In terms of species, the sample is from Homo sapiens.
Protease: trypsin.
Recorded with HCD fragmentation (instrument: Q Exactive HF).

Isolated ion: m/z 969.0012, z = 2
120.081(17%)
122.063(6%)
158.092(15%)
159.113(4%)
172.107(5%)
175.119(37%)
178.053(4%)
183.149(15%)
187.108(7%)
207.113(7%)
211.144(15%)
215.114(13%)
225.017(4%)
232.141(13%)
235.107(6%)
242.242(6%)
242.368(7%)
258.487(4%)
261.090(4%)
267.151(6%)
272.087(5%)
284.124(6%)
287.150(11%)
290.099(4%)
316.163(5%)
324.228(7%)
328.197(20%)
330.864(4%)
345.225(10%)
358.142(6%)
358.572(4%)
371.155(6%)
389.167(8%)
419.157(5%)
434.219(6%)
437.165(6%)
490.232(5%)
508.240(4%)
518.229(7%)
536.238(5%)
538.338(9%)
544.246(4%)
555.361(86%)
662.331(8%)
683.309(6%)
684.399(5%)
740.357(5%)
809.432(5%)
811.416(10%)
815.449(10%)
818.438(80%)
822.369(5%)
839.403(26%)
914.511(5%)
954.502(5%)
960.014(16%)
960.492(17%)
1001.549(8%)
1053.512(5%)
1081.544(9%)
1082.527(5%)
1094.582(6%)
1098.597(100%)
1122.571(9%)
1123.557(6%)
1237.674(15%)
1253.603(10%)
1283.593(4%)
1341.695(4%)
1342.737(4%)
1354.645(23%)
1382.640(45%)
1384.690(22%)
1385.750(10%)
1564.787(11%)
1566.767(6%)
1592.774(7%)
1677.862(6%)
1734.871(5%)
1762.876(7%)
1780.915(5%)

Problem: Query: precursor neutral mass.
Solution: 1935.988 Da, obtained as 2 × (m/z − 1.00728).

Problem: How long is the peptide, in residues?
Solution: 17 residues long.

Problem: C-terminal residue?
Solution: Arginine, R.

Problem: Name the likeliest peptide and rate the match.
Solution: VSDSFFRPSVMEPILGR [0.99]

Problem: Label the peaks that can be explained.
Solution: 120.081 = Imm-F | 158.092 = y1-17 | 159.113 = a2 | 175.119 = y1 | 183.149 = int(PI-28) | 187.108 = b2 | 207.113 = int(SF-28) | 211.144 = int(PI) | 215.114 = y2-17 | 232.141 = y2 | 235.107 = int(SF) | 261.090 = int(ME) | 272.087 = int(SDS-18) | 284.124 = b3-18 | 290.099 = int(SDS) | 324.228 = int(PIL) | 328.197 = y3-17 | 345.225 = y3 | 358.142 = int(MEP) | 371.155 = b4-18 | 389.167 = b4 | 437.165 = int(SDSF) | 508.240 = a5 | 518.229 = b5-18 | 536.238 = b5 | 538.338 = y5-17 | 544.246 = int(PSVME) | 555.361 = y5 | 683.309 = b6 | 684.399 = y6 | 740.357 = b13^2 | 809.432 = y14-18^2 | 811.416 = a7 | 815.449 = y7 | 818.438 = y14^2 | 822.369 = b7-17 | 839.403 = b7 | 914.511 = y8 | 960.492 = precursor-17^2 | 1001.549 = y9 | 1098.597 = y10 | 1122.571 = b10 | 1237.674 = y11-17 | 1253.603 = b11 | 1354.645 = a12 | 1382.640 = b12 | 1564.787 = a14 | 1592.774 = b14 | 1762.876 = b16

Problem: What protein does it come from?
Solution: Perilipin-1 (PLIN1, O60240), residues 496 to 512.